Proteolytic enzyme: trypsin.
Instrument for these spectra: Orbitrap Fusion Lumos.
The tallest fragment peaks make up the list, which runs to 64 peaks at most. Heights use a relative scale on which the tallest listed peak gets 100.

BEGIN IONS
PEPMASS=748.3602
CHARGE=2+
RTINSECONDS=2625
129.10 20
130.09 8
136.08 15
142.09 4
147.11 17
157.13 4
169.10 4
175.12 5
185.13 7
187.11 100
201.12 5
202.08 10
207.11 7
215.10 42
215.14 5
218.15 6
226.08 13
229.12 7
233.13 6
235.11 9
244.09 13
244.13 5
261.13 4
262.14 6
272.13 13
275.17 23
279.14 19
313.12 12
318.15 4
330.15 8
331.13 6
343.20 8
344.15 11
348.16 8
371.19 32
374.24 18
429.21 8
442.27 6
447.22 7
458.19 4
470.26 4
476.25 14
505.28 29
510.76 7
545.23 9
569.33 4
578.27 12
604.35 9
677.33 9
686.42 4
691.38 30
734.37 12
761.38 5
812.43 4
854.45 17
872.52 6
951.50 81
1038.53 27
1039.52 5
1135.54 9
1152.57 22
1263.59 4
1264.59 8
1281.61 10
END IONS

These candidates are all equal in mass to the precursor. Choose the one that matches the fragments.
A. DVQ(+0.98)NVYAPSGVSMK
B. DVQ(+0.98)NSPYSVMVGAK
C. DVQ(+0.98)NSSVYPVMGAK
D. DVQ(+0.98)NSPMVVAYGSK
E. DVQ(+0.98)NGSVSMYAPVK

Chosen: B (DVQ(+0.98)NSPYSVMVGAK).

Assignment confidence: very strong
Ions assigned: y1-H2O 129.10; y1-NH3 130.09; imm Y 136.08; y1 147.11; a2 187.11; y2-NH3 201.12; NS internal 202.08; b2 215.10; y2 218.15; VQ(+0.98) internal 229.12; PY-CO internal 233.13; Q(+0.98)N internal 244.09; PY internal 261.13; y3 275.17; Q(+0.98)NS-H2O internal 313.12; SVM internal 318.15; SPY-H2O internal 330.15; Q(+0.98)NS internal 331.13; b3 344.15; SPY internal 348.16; y4 374.24; PYSV internal 447.22; b4 458.19; y9 2+ 476.25; y5 505.28; y10-H2O 2+ 510.76; b5 545.23; PYSVM internal 578.27; y6 604.35; PYSVMV internal 677.33; y7 691.38; y8 854.45; y9 951.50; y10 1038.53; y11-NH3 1135.54; y11 1152.57; y12-NH3 1264.59; y12 1281.61